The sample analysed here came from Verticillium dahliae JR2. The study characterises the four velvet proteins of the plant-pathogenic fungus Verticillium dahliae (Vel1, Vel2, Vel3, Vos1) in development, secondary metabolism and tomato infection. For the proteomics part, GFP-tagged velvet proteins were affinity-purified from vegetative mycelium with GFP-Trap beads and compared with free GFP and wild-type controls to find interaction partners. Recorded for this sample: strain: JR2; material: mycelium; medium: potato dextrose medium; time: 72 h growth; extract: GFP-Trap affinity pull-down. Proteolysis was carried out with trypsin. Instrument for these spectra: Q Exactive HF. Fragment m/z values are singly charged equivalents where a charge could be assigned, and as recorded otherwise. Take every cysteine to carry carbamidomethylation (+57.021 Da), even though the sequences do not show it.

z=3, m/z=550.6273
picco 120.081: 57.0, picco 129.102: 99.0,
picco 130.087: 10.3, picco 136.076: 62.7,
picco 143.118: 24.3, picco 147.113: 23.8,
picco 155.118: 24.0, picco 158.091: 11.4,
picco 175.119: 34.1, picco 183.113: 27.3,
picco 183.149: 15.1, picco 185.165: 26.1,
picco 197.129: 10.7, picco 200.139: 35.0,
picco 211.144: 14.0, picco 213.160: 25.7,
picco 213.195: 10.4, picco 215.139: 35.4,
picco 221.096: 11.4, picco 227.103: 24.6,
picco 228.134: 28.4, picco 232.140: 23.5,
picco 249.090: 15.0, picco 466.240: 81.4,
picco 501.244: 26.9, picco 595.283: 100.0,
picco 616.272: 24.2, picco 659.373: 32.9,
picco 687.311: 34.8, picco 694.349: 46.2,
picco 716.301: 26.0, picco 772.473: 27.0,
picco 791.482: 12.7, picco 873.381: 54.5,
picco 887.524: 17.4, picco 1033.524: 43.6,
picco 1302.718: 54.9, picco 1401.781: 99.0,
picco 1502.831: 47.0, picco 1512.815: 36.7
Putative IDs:
#1 M[Oxidation]TVLRPELVESFGR, 99%
PTMs: oxidation on M1 | Formula: C72H120N20O22S | Mass error: -0.4 ppm | Explained intensity: 50%
Peaks accounted for:
immonium F: 120.081
y1-NH3: 158.091
y1: 175.119
internal VL-CO: 185.165
internal VL: 213.160
a2: 221.096
internal PE: 227.103
y2: 232.140
b2: 249.090
y4: 466.240
y5: 595.283
y6: 694.349
y9: 1033.524
y11: 1302.718
y12: 1401.781
y13: 1502.831